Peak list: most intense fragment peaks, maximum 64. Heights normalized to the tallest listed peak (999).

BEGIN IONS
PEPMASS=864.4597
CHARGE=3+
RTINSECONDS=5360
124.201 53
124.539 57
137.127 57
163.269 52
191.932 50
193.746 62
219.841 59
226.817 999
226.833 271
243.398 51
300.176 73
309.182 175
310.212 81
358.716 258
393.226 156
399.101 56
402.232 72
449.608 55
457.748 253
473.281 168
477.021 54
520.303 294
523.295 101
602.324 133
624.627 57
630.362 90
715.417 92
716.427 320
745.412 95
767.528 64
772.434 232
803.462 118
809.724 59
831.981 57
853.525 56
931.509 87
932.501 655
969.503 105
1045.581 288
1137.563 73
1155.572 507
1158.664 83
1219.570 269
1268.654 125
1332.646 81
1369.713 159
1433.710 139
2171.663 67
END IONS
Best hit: [TMTpro]-NTPVSELITLGENM[Oxidation]GLENLAR (very strong, 99%)
Modified residues: a TMTpro tag on the N-terminus and oxidation on M14
Molecular formula: C104[13C]7H188N28[15N]2O38S
Error: -0.9 ppm
Explained intensity: 48%
Neutral mass: 2590.357 Da
Residues the ladder does not order: N1-T2, P3-V4, G11-M14, N18-R21
Fragment annotation: y4 473.281; b2 520.303; y5 602.324; y6 715.417; b4 716.427; y7 772.434; b5 803.462; b6 932.501; y9-CH4SO 969.503; b7 1045.581; y11-CH4SO 1155.572; b8 1158.664; y11 1219.570; y12-CH4SO 1268.654; y12 1332.646; y13 1433.710

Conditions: Proteolysis: trypsin. These spectra were measured on Orbitrap Fusion Lumos.